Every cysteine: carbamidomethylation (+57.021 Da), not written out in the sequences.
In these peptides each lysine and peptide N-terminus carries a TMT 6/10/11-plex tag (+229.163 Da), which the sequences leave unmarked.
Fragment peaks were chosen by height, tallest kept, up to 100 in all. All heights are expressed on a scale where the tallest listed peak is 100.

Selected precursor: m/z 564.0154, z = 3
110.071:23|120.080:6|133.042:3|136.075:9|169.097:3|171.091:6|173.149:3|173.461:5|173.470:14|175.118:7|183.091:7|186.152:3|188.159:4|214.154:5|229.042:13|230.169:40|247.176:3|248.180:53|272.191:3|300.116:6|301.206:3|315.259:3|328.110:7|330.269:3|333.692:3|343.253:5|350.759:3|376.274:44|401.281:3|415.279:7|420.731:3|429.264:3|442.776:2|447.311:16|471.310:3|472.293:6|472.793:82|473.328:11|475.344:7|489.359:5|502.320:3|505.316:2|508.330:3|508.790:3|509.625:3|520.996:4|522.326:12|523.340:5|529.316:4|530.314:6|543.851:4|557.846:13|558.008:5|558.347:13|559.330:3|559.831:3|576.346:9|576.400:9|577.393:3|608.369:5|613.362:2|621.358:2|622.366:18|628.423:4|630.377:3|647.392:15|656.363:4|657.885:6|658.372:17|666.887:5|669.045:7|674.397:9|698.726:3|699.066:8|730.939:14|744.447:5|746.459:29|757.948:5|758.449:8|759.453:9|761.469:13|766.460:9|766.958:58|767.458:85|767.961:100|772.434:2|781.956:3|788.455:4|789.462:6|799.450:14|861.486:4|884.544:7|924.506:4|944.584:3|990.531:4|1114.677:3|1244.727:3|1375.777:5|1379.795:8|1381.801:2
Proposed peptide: LKEDVAEAK 99%
PTMs: only the fixed ones
Precursor error: -2.2 ppm
Bonds covered: 8 of 8
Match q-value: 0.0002
Fragment assignments: whole tag 230.17 | a1 315.26 | b1 343.25 | b2^2 350.76 | y1 376.27 | b3^2 415.28 | y2 447.31 | b4^2 472.79 | b5^2 522.33 | b6^2 557.85 | prec-H2O^3 558.01 | y3-H2O 558.35 | y3-NH3 559.33 | b7-H2O^2 613.36 | b7^2 622.37 | y4 647.39 | b8^2 657.89 | y8^2 674.40 | y5 746.46 | y6 861.49 | b4 944.58 | y7 990.53 | b6 1114.68

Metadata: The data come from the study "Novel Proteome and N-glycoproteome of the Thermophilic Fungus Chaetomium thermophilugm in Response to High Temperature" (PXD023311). Sample from Thermochaetoides thermophila. The sample: strain: CGMCC 3.17990; material: mycelium; medium: CCM medium; time: 3 days growth; temperature: 30, 50 and 55 °C mixed in one TMT set; fraction: 14. Peptides were generated by digestion with trypsin. Instrument and fragmentation method: Q Exactive Plus, HCD.